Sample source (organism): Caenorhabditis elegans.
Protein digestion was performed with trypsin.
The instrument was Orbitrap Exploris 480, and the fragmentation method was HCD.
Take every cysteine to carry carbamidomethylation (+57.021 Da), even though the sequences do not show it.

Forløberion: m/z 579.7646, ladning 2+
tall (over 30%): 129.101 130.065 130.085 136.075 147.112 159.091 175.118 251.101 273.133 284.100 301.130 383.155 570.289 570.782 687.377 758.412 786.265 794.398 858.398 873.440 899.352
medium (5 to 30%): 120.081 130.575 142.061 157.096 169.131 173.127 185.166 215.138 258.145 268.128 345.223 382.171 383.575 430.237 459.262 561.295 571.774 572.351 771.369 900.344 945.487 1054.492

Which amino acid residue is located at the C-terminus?
Lysine, written K.

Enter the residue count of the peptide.
The peptide is 9 residues long.

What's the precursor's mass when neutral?
Using (m/z − 1.00728) × 2, the mass is 1157.515 Da.

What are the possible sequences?
NWSNSYM[Oxidation]IK (0.99)

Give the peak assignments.
a2 273.133; y4 570.289; y1 147.112; y7 858.398; y1-H2O 129.101; imm. W 159.091; y7-CH4SO 794.398; y1-NH3 130.085; b2-NH3 284.100; b2 301.130; imm. Y 136.075; y6 771.369

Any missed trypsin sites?
None were missed.

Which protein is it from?
Ubiquitin-conjugating enzyme E2 variant 1 (uev-1, O45495), residues 103 to 111.

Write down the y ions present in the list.
y1, y4, y6 and y7.

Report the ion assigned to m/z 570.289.
The signal at m/z 570.289 is annotated y4: the last 4 residues (YMIK), charge 1+.